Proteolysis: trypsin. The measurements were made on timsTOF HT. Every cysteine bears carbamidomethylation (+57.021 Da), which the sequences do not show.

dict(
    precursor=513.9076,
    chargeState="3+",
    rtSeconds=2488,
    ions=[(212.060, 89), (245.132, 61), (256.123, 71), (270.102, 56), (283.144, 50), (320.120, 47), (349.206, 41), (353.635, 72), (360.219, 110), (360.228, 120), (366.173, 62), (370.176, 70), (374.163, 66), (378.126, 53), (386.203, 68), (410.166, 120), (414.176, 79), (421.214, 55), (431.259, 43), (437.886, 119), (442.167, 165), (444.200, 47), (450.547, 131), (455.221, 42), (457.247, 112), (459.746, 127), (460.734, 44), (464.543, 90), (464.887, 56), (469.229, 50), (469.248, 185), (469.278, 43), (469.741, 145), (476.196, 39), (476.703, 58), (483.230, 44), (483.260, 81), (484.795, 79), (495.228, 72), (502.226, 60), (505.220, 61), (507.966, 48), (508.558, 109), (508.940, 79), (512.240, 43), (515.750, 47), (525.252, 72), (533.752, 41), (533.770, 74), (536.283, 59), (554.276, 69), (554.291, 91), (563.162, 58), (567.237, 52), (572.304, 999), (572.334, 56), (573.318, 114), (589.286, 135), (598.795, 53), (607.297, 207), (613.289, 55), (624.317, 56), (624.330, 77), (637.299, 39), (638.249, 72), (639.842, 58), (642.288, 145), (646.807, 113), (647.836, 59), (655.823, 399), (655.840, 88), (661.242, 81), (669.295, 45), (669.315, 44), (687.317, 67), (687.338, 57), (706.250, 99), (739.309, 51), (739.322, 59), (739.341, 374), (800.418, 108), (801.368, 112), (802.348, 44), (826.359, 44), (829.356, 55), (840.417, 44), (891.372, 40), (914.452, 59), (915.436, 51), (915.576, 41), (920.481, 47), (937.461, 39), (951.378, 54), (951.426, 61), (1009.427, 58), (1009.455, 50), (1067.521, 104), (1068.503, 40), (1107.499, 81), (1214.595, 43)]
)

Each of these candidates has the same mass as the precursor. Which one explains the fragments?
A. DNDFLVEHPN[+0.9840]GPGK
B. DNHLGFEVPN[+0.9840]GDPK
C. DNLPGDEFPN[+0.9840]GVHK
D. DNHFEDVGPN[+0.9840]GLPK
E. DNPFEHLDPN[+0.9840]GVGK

Chosen: E (DNPFEHLDPN[+0.9840]GVGK). A count of matched b and y ions gives 1 for A, 2 for B, 1 for C, 1 for D and 9 for E.

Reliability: high, 95%
Assignments: y4 at 360.228, y6 at 572.304, y7 at 687.338, y8 at 800.418, y9 at 937.461, y9(2+) at 469.248, y10(2+) at 533.770, y11(2+) at 607.297, y12(2+) at 655.823, y7-H2O at 669.315, y9-NH3(2+) at 460.734, y10-NH3(2+) at 525.252, y12-H2O(2+) at 646.807, b8-NH3 at 951.378, b8-NH3(2+) at 476.196, internal FEH at 414.176, internal PFEHL at 624.317, internal PFEHLD at 739.341